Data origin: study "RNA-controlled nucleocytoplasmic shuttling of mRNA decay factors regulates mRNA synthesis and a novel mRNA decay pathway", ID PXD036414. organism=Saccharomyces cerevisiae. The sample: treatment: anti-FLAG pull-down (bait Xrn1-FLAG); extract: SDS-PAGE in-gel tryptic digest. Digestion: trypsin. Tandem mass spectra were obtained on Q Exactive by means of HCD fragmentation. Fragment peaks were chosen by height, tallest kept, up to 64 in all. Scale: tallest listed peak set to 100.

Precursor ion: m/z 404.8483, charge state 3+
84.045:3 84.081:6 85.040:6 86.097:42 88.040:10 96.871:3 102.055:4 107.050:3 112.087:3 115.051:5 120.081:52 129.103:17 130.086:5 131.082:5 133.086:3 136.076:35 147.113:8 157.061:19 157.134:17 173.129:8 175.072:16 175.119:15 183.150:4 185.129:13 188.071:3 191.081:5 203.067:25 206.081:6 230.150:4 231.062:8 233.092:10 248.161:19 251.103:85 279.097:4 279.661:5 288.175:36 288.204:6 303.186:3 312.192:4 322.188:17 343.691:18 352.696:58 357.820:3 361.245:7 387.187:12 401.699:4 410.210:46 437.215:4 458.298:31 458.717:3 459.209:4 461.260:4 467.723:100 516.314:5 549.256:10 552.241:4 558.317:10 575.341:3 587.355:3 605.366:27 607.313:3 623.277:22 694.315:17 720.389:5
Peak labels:
y1 175.119
y4 575.341
y4^2 288.175
y5^2 352.696
y6^2 410.210
y7^2 467.723
y8^2 549.256
b2 279.097
y3-NH3 461.260
y4-NH3 558.317
y4-NH3^2 279.661
y5-H2O^2 343.691
y6-NH3^2 401.699
y7-H2O^2 458.717
y7-NH3^2 459.209
a1 88.040
a2 251.103
int. DD 231.062
Imm-E-H2O 84.045
Imm-E 102.055
Imm-R-NH3 112.087
Imm-F 120.081
Imm-Y 136.076
Putative peptide: DYDDEPFRR (99%)
Monoisotopic mass: 1211.5207 Da; Share of listed intensity explained: 55%; Bonds covered: 6 of 8; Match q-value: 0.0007; Protein match: ATP-dependent RNA helicase MSS116, mitochondrial (MSS116, P15424); Order taken from the database: P6-R8
Probably mixed in: SDFPITK, 2+, precursor 404.22. Ions: y1 147.113, b2 203.067, y2 248.161, y3 361.245, y4 458.298, y5 605.366, y6 720.389